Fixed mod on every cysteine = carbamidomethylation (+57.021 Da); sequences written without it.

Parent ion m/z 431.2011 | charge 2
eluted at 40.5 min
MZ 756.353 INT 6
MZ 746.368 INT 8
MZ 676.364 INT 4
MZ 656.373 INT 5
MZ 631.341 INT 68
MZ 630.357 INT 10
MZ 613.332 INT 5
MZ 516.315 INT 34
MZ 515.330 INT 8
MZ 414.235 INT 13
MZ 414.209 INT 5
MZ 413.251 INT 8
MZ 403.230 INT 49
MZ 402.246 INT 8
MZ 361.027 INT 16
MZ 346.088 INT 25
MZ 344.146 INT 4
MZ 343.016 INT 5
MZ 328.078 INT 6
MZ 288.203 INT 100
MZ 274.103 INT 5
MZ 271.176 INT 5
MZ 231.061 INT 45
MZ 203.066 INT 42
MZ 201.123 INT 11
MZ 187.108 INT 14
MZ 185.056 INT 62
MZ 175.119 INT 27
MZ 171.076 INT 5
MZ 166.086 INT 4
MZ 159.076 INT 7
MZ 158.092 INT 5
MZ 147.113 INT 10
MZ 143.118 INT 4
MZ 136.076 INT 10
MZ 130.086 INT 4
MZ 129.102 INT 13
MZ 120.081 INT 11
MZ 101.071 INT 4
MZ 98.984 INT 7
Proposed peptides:
1. DDDLN(deam)LR [99%]
Mods: deamidation on N5; Precursor error: +0.1 ppm; Bonds covered: 6 of 6; Source protein: Collagen alpha-2(VI) chain (COL6A2, P12110); Organism: Homo sapiens; Observed mass: 860.388 Da; Residues the ladder does not order: none
Annotation: 175.119 = y1, 288.203 = y2, 403.230 = y3, 516.315 = y4, 631.341 = y5, 746.368 = y6, 231.061 = b2, 346.088 = b3, 158.092 = y1-NH3, 271.176 = y2-NH3, 613.332 = y5-H2O, 328.078 = b3-H2O, 203.066 = a2, 344.146 = int. DDL

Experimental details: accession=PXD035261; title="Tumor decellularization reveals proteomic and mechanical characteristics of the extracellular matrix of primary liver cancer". Sample organism: Homo sapiens. Decellularized ECM scaffolds homogenized, reduced (DTT), alkylated (CAA), deglycosylated (PNGase F), trypsin digested in SDC, C18 stage-tip desalted; nanoLC-MS/MS on ReproSil C18, 90 min gradient, Orbitrap Fusion Lumos, positive mode, DDA with HCD. Cleavage enzyme: trypsin. For these measurements the instrument was Orbitrap Fusion Lumos and fragmentation was done by HCD.